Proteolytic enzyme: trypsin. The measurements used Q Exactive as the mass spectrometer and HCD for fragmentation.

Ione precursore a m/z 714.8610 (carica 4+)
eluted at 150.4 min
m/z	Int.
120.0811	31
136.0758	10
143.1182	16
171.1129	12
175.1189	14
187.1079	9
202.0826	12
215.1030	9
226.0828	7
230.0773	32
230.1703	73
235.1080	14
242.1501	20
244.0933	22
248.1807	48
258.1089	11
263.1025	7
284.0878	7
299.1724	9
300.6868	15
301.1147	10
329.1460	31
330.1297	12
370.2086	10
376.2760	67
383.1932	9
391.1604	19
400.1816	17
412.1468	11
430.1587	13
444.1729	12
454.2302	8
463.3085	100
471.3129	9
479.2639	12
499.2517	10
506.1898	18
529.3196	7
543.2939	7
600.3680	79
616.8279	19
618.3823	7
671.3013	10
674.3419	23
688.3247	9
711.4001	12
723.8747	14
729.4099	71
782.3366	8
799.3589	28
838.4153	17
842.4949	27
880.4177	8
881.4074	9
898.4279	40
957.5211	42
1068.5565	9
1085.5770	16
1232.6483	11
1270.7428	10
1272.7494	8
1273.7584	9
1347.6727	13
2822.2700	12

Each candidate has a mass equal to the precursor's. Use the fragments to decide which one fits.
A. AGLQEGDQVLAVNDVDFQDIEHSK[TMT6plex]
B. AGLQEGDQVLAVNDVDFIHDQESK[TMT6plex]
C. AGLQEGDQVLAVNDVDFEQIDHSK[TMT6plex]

A (AGLQEGDQVLAVNDVDFQDIEHSK[TMT6plex]). Ion matches (b and y): 22 for A, 16 for B and 18 for C.

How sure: 0.99
Marked peaks: y1 376.2760; y2 463.3085; y3 600.3680; y3^2 300.6868; y4 729.4099; y5 842.4949; y6 957.5211; y6^2 479.2639; y7 1085.5770; y7^2 543.2939; y8 1232.6483; y8^2 616.8279; y9 1347.6727; y9^2 674.3419; y10^2 723.8747; y12^2 838.4153; b3 242.1501; b4 370.2086; b5 499.2517; b7 671.3013; b8 799.3589; b9 898.4279; y4-H2O 711.4001; y7-NH3 1068.5565; b8-NH3 782.3366; b9-H2O 880.4177; b9-NH3 881.4074; internal GL-CO 143.1182; internal GL 171.1129; internal DV-CO 187.1079; internal ND-CO 202.0826; internal DV 215.1030; internal ND 230.0773; internal DF-CO 235.1080; internal DQ 244.0933; internal QE 258.1089; internal DF 263.1025; internal GLQ 299.1724; internal GDQ 301.1147; internal VND 329.1460; internal DVD 330.1297; internal DFQ 391.1604; internal GDQV 400.1816; internal QEGD 430.1587; internal NDVD 444.1729; internal DFQD 506.1898; Imm-F 120.0811; whole tag 230.1703